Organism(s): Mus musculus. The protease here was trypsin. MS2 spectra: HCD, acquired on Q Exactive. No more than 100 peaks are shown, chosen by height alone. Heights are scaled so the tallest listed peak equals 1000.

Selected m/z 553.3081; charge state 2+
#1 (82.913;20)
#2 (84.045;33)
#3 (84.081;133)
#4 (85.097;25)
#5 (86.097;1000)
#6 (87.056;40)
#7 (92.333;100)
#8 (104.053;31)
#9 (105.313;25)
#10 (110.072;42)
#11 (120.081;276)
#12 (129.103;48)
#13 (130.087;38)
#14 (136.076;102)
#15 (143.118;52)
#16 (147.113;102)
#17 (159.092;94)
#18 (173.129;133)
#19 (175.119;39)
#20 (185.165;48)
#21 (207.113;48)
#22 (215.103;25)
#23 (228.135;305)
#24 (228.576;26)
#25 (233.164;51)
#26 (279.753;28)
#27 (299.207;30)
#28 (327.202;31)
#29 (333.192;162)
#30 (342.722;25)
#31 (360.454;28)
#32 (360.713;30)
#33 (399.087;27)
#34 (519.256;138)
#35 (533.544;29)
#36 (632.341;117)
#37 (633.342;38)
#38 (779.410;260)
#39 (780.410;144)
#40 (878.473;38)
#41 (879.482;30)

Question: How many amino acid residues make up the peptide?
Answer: Its length is 10 residues.

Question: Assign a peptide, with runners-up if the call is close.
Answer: GGLVFIGEWK, high, 99%

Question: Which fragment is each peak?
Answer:
147.113	y_1
333.192	y_2
519.256	y_4
632.341	y_5
779.410	y_6
878.473	y_7
228.135	b_3
327.202	b_4
129.103	y_1-H2O
130.087	y_1-NH3
87.056	a_2
299.207	a_4
84.045	E-H2O immonium
84.081	K-NH3 immonium
86.097	L/I immonium
120.081	F immonium
159.092	W immonium
633.342	y_5 M+1
780.410	y_6 M+1
879.482	y_7 M+1